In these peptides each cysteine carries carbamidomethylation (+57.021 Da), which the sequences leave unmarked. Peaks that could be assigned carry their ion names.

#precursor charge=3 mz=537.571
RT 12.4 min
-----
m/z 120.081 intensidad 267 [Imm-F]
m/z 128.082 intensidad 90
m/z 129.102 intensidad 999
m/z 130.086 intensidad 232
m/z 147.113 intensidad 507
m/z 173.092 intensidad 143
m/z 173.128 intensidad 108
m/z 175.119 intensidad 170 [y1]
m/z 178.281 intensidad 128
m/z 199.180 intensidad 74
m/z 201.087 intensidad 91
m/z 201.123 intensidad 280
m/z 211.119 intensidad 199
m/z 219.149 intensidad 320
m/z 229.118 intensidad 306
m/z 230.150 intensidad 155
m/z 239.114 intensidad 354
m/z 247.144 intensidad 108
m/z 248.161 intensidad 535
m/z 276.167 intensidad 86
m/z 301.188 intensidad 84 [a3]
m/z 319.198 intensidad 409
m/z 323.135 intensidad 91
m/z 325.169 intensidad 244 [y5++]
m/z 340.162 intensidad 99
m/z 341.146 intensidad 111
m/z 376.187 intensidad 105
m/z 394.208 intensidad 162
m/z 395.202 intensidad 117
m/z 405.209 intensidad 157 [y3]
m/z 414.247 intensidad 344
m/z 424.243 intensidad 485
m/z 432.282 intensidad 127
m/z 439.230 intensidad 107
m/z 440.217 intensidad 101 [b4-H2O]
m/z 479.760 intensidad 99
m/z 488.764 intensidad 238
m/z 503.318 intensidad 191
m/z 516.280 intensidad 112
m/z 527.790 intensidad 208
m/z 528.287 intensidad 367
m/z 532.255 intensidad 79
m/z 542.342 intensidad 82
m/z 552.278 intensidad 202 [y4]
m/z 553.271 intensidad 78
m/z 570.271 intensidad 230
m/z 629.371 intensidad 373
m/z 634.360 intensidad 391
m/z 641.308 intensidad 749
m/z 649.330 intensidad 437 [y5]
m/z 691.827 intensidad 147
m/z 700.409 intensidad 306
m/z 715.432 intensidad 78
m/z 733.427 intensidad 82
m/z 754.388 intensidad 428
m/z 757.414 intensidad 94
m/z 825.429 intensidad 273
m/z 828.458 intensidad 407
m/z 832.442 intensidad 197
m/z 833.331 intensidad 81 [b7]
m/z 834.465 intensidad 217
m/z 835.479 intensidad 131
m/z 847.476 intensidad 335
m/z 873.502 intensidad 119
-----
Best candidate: KAEEMEDEPFTER
How sure: high
Formula: C67H103N17O27S
Matched intensity: 12%
Protein: Thyroid hormone receptor-associated protein 3 (Thrap3, Q569Z6)
Protein positions: 481-493
Measured neutral mass: 1609.691 Da

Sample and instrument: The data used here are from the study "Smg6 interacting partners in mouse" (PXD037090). The analysed material came from Mus musculus. Conditions of this sample: material: chromatoid body from testis; genotype: control (Smg6 floxed, Ngn3-Cre negative); extract: DDX4 immunoprecipitation (chromatoid body isolation). The sample was digested using trypsin. Instrument and fragmentation method: LTQ Orbitrap Elite, HCD.